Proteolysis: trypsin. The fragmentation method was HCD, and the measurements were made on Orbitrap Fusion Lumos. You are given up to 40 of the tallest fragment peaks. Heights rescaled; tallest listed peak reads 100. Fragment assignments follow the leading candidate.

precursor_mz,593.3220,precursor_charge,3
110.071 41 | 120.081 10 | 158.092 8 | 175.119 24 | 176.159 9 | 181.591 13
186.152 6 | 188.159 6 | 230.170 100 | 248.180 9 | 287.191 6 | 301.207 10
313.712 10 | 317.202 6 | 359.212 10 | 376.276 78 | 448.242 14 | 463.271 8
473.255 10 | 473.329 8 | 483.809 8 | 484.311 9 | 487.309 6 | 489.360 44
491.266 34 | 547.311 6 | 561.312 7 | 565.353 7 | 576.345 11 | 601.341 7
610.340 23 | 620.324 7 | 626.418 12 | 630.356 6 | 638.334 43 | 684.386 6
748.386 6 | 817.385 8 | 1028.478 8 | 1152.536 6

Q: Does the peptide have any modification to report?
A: Yes; a TMT 6/10/11-plex tag on the N-terminus and a TMT 6/10/11-plex tag on K13.

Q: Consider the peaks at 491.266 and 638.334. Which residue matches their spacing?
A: The residue mass of phenylalanine (F) is 147.068, which matches the gap of 147.068.

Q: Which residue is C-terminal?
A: Lysine [K].

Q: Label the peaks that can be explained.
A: 110.07: imm. H, 120.08: imm. F, 230.17: intact tag, 313.71: y3²⁺, 317.20: b1, 376.28: y1, 463.27: a3, 473.26: b3-H2O, 489.36: y2, 491.27: b3, 610.34: a4, 620.32: b4-H2O, 626.42: y3, 638.33: b4, 1152.54: b10

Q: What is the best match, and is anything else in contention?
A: (tmt)-SSSFPSGGSEHLK(tmt)
Match confidence: 99%

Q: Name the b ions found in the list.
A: b1, b3, b4 and b10.

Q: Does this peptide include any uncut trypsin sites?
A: The peptide contains none.